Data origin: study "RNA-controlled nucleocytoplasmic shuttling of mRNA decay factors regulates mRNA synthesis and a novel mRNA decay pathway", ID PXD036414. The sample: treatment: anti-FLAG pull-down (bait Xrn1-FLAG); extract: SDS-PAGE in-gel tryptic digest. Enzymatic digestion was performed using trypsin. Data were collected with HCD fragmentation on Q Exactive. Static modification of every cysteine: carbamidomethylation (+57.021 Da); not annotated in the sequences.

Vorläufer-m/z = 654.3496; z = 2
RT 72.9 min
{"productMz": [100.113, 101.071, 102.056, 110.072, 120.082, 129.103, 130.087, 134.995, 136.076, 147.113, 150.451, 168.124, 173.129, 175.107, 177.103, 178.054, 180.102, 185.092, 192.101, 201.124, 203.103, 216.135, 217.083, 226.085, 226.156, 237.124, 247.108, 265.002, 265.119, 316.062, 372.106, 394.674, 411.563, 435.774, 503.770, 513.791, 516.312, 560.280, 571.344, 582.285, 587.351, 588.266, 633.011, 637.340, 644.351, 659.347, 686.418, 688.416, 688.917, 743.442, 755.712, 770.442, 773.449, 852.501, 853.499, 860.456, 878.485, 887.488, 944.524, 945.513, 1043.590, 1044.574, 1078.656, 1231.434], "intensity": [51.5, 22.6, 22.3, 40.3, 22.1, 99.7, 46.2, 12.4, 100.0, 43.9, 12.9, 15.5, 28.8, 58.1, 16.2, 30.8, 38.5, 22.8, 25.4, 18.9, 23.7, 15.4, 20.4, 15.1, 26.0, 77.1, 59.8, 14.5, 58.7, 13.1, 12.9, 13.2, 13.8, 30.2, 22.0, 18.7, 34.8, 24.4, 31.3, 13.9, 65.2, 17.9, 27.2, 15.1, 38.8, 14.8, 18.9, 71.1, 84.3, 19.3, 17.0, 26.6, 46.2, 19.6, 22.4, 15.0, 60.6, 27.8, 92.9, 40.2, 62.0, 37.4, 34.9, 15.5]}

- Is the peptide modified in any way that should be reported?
  No, nothing to report.

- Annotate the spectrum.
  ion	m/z
y1 +K	147.113
y5	516.312
y6 +A	587.351
y7 +V	686.418
y8 +S	773.449
y9 +N	887.488
y10 +G	944.524
y11 +V	1043.590
b2 +YT	265.119
y1-H2O	129.103
y1-NH3	130.087
y2-NH3	201.124
y11-NH3^2+	513.791
b2-H2O	247.108
a2	237.124
immonium Q	101.071
immonium Y	136.076

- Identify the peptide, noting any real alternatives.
  YTVGNSVAGLQAK, very high